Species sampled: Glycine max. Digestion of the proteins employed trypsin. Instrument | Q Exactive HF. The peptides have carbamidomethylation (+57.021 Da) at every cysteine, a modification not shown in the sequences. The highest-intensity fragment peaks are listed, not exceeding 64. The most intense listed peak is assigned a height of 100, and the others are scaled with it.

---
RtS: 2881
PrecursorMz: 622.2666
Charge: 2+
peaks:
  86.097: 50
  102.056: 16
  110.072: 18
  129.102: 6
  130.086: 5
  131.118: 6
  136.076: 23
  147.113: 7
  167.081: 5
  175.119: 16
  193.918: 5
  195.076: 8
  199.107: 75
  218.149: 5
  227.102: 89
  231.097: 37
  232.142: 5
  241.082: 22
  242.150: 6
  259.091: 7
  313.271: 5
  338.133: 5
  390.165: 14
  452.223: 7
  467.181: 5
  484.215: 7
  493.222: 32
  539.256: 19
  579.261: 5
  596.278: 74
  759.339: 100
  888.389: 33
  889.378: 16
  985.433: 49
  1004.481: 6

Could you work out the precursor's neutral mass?
1242.519 Da, calculated as (m/z − 1.00728) × 2.

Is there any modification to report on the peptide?
None.

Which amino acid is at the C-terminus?
The residue is arginine (R).

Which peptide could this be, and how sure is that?
EEPEYGSGYGR (prob. 99%)

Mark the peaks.
759.34 (y7), 227.10 (int(EP)), 199.11 (int(EP-CO)), 596.28 (y6), 985.43 (y9), 231.10 (a2), 888.39 (y8), 493.22 (y9²⁺), 136.08 (Imm-Y), 241.08 (b2-H2O), 539.26 (y5), 102.06 (a1), 175.12 (y1), 390.17 (int(PEY)), 452.22 (y4), 259.09 (b2), 484.22 (y9-H2O²⁺), 232.14 (y2), 579.26 (y6-NH3), 467.18 (b4-H2O), 338.13 (b3-H2O)

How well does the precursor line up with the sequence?
Calc. m/z 622.2649, error +2.7 ppm.